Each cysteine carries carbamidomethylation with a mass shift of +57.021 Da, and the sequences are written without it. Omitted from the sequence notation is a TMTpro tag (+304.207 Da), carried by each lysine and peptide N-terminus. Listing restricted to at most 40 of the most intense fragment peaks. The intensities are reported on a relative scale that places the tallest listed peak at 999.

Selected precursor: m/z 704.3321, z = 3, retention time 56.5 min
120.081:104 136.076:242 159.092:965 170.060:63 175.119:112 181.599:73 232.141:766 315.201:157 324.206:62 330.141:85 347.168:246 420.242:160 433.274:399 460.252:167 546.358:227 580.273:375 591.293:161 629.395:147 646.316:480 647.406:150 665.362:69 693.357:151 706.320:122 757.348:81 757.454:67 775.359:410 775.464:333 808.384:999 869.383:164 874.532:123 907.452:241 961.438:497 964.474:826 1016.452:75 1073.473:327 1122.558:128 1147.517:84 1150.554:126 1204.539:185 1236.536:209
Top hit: DCIDVGWWEGELN[Deamidated]GR (confident, 99%)
Molecular formula: C86[13C]7H136N22[15N]2O30S
Cleavages seen: 13 of 14
From protein: SH3 domain-containing kinase-binding protein 1 (Sh3kbp1, Q8R550)
Protein positions: 344-358
Species: Mus musculus
Order not shown by the fragments: G10-E11
Peak identities:
120.081 104 unknown
136.076 242 unknown
159.092 965 Imm-W
170.060 63 unknown
175.119 112 y_1
181.599 73 unknown
232.141 766 y_2
315.201 157 unknown
324.206 62 unknown
330.141 85 y_3-NH3
347.168 246 y_3
420.242 160 b_1
433.274 399 unknown
460.252 167 y_4
546.358 227 unknown
580.273 375 b_2
591.293 161 unknown
629.395 147 unknown
646.316 480 y_6
647.406 150 unknown
665.362 69 a_3
693.357 151 b_3
706.320 122 unknown
757.348 81 y_7-H2O
757.454 67 unknown
775.359 410 y_7
775.464 333 unknown
808.384 999 b_4
869.383 164 unknown
874.532 123 unknown
907.452 241 b_5
961.438 497 y_8
964.474 826 b_6
1016.452 75 unknown
1073.473 327 unknown
1122.558 128 a_7
1147.517 84 y_9
1150.554 126 b_7
1204.539 185 y_10
1236.536 209 unknown

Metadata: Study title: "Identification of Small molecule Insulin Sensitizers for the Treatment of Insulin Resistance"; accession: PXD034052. Species sampled: Mus musculus. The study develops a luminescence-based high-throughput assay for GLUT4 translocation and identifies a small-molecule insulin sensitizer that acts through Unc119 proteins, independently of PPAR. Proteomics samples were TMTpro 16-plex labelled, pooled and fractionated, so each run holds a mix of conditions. Conditions of this sample: multiplex: pooled TMTpro-16plex channels of mixed experimental conditions. The proteins were cleaved with trypsin. Precursors were fragmented using HCD; instrument: Orbitrap Eclipse.